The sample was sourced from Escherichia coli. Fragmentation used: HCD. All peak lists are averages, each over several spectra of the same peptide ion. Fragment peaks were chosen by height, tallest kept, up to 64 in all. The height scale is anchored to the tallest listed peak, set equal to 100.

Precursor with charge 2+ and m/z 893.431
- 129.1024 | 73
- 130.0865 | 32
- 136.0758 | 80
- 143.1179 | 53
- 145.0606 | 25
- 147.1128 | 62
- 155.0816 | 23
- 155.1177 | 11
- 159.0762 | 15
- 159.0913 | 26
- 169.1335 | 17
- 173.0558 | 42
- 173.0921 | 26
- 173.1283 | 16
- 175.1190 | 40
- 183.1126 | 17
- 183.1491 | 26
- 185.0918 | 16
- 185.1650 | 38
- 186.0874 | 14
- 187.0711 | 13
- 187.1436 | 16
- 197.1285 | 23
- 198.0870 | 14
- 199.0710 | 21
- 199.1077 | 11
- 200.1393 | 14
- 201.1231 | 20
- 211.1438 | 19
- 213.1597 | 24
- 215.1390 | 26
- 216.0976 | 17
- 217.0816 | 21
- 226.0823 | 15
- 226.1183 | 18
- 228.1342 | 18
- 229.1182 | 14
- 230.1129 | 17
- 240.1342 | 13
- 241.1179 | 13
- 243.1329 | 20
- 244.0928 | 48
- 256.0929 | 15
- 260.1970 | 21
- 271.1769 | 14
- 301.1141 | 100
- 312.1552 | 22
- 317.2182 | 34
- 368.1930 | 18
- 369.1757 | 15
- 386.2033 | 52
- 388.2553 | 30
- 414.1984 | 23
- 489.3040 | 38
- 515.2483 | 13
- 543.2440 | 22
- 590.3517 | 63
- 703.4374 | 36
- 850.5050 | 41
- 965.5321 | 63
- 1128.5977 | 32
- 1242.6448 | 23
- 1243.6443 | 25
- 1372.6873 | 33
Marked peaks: b4 301.1141, immonium Y 136.0758, y1-H2O 129.1024, y6 590.3517, y9 965.5321, y1 147.1128, a5 386.2033, b3 244.0928, b2 173.0558, y8 850.5050, y5 489.3040, y7 703.4374, y3 317.2182, y10 1128.5977, y1-NH3 130.0865, y4 388.2553, int. IT 215.1390, int. TA 173.0921, a2 145.0606, int. IT-H2O 197.1285, int. TA-H2O 155.0816, b5 414.1984, b6 543.2440, y2 260.1970, int. IE 243.1329, int. TAG 230.1129, a3 216.0976, int. IT-CO 187.1436, b3-H2O 226.0823, int. GAG 186.0874, a6 515.2483
Possible sequences:
#1 N[Deamidated]GAGIEN[Deamidated]YN[Deamidated]FITTAGLK (firm)
Mods: deamidation on N1, deamidation on N7 and deamidation on N9; Calculated monoisotopic mass: 1784.8469 Da; Share of listed intensity explained: 63%; Bond coverage: 15 of 16; Residues the ladder does not order: N1-G2